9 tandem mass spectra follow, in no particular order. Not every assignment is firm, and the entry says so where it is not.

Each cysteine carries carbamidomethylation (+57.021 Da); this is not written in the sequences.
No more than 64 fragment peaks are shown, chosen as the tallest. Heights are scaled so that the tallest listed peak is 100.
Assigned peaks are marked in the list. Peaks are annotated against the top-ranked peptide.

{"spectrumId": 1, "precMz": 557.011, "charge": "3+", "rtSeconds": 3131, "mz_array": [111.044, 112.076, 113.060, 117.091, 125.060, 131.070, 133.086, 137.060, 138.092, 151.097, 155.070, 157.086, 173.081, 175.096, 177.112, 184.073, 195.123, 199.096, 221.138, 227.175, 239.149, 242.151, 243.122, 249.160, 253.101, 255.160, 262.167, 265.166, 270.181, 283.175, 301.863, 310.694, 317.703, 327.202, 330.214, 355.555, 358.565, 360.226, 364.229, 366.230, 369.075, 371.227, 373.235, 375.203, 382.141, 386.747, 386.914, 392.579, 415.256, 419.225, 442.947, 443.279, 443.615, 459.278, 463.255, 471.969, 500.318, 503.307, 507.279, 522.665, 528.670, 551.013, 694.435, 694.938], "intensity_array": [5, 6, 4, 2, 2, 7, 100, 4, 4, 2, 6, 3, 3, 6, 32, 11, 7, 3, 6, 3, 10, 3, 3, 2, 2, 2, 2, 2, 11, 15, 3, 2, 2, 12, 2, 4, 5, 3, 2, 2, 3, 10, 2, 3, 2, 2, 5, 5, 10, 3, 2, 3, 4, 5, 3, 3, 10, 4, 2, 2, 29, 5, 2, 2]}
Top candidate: no reliable match

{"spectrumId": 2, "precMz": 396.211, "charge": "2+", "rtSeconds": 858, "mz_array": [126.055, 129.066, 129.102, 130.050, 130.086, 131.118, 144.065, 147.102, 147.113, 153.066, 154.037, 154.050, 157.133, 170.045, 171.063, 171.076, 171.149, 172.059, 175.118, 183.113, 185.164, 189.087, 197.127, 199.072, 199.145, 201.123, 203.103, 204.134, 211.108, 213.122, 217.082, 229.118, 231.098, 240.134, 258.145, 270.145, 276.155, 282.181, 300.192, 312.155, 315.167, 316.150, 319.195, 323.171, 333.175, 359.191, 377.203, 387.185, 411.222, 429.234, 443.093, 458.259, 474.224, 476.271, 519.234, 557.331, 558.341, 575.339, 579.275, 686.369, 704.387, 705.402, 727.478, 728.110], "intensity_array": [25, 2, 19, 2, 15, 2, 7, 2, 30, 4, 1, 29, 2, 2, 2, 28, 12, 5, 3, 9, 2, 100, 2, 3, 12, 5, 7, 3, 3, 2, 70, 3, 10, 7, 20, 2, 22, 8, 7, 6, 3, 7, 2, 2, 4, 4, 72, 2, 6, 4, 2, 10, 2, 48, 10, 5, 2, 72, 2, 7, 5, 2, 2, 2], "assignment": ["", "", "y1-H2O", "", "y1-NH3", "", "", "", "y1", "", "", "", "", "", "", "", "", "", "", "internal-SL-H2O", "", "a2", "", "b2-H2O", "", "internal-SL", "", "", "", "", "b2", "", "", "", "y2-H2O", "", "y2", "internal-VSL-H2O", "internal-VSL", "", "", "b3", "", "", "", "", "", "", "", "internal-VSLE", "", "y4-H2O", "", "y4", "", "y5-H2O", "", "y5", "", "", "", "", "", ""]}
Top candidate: TDVSLEK
Probability correct: 45%
Alternatives: DTVLSEK (prob. 15%)
The fragments do not clearly separate these candidates.

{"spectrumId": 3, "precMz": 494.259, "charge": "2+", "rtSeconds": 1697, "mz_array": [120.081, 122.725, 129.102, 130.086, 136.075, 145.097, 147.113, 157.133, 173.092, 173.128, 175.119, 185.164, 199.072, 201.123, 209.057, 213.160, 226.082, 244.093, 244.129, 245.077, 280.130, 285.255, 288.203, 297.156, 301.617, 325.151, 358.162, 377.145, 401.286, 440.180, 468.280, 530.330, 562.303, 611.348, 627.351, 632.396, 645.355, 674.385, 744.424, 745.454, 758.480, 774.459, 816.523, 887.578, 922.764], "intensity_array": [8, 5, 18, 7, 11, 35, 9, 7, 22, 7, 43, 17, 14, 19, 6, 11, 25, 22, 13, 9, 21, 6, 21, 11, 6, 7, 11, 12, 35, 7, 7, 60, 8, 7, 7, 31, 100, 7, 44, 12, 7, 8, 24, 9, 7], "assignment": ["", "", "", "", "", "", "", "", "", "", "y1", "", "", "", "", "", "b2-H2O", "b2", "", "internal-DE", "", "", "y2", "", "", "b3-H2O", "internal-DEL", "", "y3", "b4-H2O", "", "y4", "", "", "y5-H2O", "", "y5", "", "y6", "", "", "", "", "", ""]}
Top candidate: ENVDELIR
Probability correct: 99%
Molecular formula: C41H70N12O16; Monoisotopic mass: 986.5033 Da; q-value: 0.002

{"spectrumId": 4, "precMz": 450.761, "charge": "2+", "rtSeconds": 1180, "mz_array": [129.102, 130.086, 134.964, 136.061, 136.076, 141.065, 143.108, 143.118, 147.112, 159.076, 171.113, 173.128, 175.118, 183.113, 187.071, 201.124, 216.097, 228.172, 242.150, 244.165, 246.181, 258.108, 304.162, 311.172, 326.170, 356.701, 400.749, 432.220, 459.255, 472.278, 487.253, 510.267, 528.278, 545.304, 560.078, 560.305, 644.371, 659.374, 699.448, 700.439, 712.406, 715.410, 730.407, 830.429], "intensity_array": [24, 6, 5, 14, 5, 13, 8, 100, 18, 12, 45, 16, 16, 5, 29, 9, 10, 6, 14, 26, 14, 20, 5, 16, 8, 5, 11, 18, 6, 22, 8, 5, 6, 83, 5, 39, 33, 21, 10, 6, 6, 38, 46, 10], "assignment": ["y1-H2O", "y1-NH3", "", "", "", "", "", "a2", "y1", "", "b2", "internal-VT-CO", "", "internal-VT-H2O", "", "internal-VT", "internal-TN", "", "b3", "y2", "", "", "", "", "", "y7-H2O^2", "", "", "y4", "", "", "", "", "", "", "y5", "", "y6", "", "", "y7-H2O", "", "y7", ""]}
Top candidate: GIAVTNTPK
Probability correct: 95%
Molecular formula: C39H69N11O13; Monoisotopic mass: 899.5076 Da; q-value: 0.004

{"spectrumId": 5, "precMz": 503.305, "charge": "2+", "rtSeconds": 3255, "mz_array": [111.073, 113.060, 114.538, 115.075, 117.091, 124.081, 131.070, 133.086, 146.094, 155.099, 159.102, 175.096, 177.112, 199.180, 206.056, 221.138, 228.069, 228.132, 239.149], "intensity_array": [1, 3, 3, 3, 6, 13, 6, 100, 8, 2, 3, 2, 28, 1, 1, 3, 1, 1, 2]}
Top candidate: no confident match

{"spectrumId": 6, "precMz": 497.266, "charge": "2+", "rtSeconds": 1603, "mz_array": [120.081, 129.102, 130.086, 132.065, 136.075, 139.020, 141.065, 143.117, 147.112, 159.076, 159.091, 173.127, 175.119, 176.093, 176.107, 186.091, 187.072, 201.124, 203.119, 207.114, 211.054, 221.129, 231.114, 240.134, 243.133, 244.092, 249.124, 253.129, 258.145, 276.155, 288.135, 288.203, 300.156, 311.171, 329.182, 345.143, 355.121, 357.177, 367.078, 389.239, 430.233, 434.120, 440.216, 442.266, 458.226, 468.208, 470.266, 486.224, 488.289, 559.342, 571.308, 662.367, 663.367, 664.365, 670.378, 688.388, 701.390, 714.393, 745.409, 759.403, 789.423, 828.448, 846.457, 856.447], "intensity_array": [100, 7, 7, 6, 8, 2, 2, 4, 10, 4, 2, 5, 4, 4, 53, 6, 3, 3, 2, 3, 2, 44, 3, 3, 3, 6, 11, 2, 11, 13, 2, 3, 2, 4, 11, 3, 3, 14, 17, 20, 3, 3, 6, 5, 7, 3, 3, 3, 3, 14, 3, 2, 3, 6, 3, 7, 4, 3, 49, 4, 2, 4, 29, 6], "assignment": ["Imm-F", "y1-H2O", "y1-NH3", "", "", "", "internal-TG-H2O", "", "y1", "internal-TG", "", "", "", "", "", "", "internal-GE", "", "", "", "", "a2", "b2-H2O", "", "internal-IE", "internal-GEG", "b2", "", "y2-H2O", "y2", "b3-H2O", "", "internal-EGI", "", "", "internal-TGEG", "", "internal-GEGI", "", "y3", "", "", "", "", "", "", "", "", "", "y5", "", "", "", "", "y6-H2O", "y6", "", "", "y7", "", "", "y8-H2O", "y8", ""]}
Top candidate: FTGEGIIEK
Probability correct: 98%
Molecular formula: C45H72N10O15; Monoisotopic mass: 992.5179 Da; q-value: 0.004

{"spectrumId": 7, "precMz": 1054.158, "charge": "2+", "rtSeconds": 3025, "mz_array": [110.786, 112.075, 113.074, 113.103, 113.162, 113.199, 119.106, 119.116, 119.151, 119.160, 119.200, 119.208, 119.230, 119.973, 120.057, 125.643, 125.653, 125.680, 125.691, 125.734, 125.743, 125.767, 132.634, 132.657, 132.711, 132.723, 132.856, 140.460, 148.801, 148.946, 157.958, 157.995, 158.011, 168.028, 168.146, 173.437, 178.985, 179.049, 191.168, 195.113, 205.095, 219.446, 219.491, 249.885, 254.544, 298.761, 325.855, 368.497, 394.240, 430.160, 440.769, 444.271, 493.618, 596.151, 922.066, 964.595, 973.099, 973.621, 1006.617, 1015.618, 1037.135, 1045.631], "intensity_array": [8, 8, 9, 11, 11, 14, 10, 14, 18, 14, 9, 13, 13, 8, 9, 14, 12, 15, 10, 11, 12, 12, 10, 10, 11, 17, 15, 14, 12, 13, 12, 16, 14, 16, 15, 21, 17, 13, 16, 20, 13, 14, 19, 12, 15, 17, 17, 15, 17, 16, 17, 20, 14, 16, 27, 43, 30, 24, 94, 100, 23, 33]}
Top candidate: unidentified

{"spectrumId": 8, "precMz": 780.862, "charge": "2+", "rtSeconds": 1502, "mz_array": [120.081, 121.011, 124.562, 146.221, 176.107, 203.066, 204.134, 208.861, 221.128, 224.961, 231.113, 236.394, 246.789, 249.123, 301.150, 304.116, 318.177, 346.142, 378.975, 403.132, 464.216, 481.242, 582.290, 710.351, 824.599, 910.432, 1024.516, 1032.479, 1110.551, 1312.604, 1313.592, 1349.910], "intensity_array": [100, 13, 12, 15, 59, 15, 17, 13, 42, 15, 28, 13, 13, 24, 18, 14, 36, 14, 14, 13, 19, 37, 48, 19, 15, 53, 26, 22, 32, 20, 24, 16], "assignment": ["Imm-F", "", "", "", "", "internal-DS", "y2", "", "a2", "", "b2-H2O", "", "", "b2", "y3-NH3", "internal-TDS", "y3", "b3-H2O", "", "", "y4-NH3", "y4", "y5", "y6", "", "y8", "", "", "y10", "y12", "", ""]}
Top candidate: FTDSSIEAQTYNGK
Probability correct: 99%
Molecular formula: C67H101N17O26; Monoisotopic mass: 1559.7104 Da; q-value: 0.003

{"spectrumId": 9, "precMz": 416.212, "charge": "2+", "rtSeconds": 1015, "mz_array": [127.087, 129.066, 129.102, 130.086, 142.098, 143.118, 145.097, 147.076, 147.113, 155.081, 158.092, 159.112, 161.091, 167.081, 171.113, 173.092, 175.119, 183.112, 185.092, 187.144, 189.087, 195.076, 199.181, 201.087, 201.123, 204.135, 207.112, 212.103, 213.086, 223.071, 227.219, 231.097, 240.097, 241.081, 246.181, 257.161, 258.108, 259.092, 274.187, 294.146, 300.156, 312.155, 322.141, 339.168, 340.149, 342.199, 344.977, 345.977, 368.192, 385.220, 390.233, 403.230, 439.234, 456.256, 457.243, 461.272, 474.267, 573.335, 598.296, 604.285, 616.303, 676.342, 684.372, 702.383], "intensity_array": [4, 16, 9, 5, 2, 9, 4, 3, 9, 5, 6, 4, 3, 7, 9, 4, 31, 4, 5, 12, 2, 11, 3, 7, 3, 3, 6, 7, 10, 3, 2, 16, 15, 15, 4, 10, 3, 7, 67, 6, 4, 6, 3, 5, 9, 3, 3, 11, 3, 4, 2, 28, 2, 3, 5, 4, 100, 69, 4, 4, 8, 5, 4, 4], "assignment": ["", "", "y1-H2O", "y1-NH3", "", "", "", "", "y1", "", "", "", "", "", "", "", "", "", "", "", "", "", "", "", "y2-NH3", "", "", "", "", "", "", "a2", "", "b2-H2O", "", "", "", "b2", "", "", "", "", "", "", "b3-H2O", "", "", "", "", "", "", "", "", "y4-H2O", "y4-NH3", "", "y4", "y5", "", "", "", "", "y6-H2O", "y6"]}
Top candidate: EEVQQAK
Probability correct: 70%

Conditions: Cleaved with trypsin. Peptides were fragmented with HCD and the spectra were recorded on Q Exactive HF.